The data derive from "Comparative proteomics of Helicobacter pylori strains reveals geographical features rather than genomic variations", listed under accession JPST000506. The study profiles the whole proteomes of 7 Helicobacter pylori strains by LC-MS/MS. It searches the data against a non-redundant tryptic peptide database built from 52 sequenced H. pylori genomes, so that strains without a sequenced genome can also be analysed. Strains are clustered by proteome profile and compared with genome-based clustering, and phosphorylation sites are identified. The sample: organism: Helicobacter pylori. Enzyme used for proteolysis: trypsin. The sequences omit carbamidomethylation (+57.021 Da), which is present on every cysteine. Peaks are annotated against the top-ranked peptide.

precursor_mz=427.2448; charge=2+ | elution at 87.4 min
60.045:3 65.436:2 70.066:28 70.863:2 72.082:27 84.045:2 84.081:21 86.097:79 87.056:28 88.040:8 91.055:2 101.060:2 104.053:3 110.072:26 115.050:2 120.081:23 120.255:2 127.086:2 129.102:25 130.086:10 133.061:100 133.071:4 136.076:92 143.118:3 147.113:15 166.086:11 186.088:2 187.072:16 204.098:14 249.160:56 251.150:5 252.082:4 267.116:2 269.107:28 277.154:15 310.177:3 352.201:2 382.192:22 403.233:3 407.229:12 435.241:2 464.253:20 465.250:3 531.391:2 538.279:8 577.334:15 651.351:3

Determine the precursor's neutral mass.
It comes to 852.475 Da, via (m/z − 1.00728) × 2.

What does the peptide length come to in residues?
Number of residues: 7.

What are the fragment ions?
147.113 (y1 +K) | 310.177 (y2 +Y) | 407.229 (y3 +P) | 464.253 (y4 +G) | 577.334 (y5 +I) | 277.154 (b2 +YL) | 129.102 (y1-H2O) | 130.086 (y1-NH3) | 249.160 (a2) | 70.066 (Imm-P) | 84.081 (Imm-K-NH3) | 86.097 (Imm-L/I) | 136.076 (Imm-Y)

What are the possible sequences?
YLIGPYK
Estimated confidence: almost certain, 99%
Next best: nothing close